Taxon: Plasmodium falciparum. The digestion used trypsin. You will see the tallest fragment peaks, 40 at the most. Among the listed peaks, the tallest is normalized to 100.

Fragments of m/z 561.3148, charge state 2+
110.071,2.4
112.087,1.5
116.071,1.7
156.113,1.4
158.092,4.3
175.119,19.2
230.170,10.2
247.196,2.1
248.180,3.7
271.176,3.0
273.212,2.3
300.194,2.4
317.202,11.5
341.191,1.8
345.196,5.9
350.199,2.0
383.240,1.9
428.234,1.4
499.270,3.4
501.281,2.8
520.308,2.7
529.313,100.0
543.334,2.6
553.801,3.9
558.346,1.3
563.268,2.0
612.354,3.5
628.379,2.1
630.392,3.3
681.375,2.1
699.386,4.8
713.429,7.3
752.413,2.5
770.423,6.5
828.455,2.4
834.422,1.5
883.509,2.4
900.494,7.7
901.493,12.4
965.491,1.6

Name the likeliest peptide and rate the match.
[TMT6plex]-DM[Oxidation]AISALR (very high, 99%)

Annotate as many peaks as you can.
112.087 is imm R-NH3; 158.092 is y1-NH3+; 175.119 is y1+; 230.170 is cleaved tag; 271.176 is y2-NH3+; 317.202 is a1+; 345.196 is b1+; 428.234 is b2-CH4SO+; 499.270 is b3-CH4SO+; 529.313 is precursor-CH4SO++; 563.268 is b3+; 612.354 is b4-CH4SO+; 630.392 is y6+; 699.386 is b5-CH4SO+; 713.429 is y7-CH4SO+; 770.423 is b6-CH4SO+; 834.422 is b6+; 883.509 is b7-CH4SO+

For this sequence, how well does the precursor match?
By calculation the m/z is 561.3129, which means an error of +3.3 ppm.